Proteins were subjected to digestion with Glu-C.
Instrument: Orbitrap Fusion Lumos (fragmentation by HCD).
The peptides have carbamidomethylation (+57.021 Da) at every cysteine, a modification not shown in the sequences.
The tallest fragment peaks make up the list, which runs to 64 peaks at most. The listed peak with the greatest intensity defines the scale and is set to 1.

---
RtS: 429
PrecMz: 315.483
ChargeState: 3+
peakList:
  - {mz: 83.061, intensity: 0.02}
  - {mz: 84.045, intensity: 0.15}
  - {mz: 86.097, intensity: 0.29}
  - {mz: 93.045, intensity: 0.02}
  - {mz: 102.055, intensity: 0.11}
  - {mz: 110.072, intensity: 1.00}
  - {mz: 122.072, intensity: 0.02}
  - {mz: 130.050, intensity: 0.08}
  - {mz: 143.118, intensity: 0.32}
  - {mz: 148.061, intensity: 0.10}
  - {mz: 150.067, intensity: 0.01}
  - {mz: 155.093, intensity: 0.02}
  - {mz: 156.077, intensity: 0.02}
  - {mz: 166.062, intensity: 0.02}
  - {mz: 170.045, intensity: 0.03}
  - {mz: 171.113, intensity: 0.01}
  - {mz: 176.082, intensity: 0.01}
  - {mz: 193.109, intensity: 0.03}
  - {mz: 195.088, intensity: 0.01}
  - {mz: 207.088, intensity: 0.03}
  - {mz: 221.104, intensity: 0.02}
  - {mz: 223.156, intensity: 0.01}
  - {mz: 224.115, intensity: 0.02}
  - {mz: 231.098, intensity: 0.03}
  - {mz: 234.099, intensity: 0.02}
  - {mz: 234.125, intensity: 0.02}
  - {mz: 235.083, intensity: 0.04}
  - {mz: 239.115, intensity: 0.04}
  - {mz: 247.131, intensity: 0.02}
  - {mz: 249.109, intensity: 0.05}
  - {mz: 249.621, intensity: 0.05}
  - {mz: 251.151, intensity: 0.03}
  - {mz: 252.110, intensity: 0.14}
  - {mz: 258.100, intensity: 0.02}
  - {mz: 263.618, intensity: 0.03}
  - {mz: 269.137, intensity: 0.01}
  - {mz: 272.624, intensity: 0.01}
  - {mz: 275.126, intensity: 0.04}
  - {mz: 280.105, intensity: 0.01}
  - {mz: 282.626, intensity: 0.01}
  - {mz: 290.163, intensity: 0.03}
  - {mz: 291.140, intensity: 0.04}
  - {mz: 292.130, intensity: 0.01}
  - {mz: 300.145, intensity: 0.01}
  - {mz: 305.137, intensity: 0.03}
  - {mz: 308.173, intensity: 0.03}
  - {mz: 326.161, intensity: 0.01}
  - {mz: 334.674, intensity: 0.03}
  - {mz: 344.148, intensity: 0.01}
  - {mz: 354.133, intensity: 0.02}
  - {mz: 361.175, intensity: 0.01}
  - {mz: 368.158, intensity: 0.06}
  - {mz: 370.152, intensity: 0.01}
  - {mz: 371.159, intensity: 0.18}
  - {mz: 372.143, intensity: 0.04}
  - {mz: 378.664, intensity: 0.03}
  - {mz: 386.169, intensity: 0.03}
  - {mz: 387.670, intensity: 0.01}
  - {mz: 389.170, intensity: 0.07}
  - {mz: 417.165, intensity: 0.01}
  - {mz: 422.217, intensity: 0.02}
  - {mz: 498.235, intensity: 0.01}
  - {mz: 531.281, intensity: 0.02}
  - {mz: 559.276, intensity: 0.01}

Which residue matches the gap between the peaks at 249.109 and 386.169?
The gap comes to 137.060. The residue that fits is histidine (H), residue mass 137.059.

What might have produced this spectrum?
{"GLHNHHTE": 0.99}

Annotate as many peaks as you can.
148.06 → y1
249.11 → y2
386.17 → y3
387.67 → y6²⁺
171.11 → b2
308.17 → b3
422.22 → b4
559.28 → b5
130.05 → y1-H2O
231.10 → y2-H2O
368.16 → y3-H2O
378.66 → y6-H2O²⁺
290.16 → b3-H2O
143.12 → a2
531.28 → a5
221.10 → int HT-H2O
223.16 → int LH-CO
224.12 → int HN-CO
239.12 → int HT
247.13 → int HH-CO
251.15 → int LH
252.11 → int HN
275.13 → int HH
389.17 → int HNH
84.05 → imm(E-H2O)
86.10 → imm(L/I)
102.06 → imm(E)
110.07 → imm(H)

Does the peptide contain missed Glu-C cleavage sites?
No, none.

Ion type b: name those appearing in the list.
b2, b3, b4 and b5.

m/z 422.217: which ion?
The peak at m/z 422.217 is the ion b4, which here means the first 4 residues (GLHN), charge 1+.

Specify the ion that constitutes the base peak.
The peak at m/z 110.072 is imm(H): the immonium ion of histidine.